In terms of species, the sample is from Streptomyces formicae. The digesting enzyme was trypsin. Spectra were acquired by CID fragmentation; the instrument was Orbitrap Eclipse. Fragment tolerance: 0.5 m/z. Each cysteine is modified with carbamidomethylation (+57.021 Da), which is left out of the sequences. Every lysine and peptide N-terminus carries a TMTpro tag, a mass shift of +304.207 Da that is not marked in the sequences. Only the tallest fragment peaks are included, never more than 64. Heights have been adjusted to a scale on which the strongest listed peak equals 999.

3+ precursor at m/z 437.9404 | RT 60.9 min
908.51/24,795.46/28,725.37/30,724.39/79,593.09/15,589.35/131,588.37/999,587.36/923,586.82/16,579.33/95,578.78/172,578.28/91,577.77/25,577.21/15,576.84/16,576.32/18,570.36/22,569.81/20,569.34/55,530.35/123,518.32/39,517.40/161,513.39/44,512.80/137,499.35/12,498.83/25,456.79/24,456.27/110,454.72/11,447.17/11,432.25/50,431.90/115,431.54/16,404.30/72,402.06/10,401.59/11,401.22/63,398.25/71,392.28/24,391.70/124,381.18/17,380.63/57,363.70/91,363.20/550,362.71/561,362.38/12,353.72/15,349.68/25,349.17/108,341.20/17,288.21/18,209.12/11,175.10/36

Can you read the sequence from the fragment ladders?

Precursor m/z 437.9404, charge 3+, neutral mass 1310.799 Da.

y ions: C-terminus first, starting mass water plus a proton (19.018):
y1 175.10: +156.08 = R
y3 401.22: +226.12 = tentatively E + P, or L/I + L/I, order unknown
y4 530.35: +129.13 = E
y5 587.36: +57.01 = G
y6 724.39: +137.03 = H
y7 795.46: +71.07 = A
y8 908.51: +113.05 = L/I
From the last y ion up to MH+: 403.30 = V with the terminal +304.21

b series read N-terminus first; origin at a proton (1.007):
b1 404.30: +403.29 = V with the terminal +304.21
b2 517.40: +113.10 = L/I
b3 588.37: +70.97 = A

So far the sequence reads VLAHGE{226.12}R, with masses in place of the unread parts. Mass does not tell L from I, so L stands for either.

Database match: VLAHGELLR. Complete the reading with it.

226.12: LL, 226.168 by calculation
Its calculated mass is 1310.800 Da, and the precursor gives 1310.799.

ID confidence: 99%
Identified fragments:
175.10: y1
401.22: y3
530.35: y4
587.36: y5
724.39: y6
362.71: y6^2
795.46: y7
398.25: y7^2
908.51: y8
404.30: b1
517.40: b2
588.37: b3
391.70: b5^2
456.27: b6^2
512.80: b7^2
569.81: b8^2
431.90: parent-H2O^3
518.32: b2+i
589.35: b3+i